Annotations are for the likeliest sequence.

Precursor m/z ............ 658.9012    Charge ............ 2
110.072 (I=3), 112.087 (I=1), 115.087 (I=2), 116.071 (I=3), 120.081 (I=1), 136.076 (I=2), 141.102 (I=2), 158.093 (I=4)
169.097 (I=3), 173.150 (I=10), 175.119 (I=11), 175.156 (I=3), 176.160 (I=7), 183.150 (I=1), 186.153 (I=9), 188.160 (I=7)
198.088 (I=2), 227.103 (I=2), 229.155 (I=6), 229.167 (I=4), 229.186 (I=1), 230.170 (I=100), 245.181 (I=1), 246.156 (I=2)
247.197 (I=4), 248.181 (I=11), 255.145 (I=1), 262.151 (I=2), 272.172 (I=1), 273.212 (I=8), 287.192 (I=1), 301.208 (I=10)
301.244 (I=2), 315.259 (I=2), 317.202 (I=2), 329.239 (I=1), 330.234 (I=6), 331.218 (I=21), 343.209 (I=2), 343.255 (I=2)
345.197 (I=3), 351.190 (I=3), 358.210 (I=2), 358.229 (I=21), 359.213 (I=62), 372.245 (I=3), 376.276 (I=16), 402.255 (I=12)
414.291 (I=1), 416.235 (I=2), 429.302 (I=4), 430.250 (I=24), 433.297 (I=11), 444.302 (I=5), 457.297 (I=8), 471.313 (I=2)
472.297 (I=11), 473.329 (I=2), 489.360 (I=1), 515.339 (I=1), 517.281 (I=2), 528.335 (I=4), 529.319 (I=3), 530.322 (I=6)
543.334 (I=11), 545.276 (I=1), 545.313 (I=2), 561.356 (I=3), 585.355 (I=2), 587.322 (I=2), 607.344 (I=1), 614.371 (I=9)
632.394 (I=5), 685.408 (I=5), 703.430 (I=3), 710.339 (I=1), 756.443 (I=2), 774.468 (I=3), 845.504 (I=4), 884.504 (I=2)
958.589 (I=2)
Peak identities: 376.276 y1 +K(tmt); 433.297 y2 +G; 561.356 y3 +Q; 632.394 y4 +A; 703.430 y5 +A; 774.468 y6 +A; 845.504 y7 +A; 958.589 y8 +I; 359.213 b1 +(tmt)-E; 472.297 b2 +I; 543.334 b3 +A; 614.371 b4 +A; 685.408 b5 +A; 756.443 b6 +A; 884.504 b7 +Q; 331.218 a1; 444.302 a2; 515.339 a3; 230.170 cleaved tag
Potential peptides:
* (tmt)-EIAAAAQGK(tmt), 0.99
Mods: a TMT 6/10/11-plex tag on the N-terminus and a TMT 6/10/11-plex tag on K9 | Precursor mass error: +1.0 ppm | Share of listed intensity explained: 52% | Cleavages seen: 8 of 8 | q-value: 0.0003 | Protein: magnesium chelatase (EMIHUDRAFT_420555, R1BIU3) | Residues: 676-684 | Protein's organism: Emiliania huxleyi

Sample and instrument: Species: Emiliania huxleyi. Cleavage enzyme: trypsin. The spectra come from Q Exactive HF, and fragmentation was by HCD.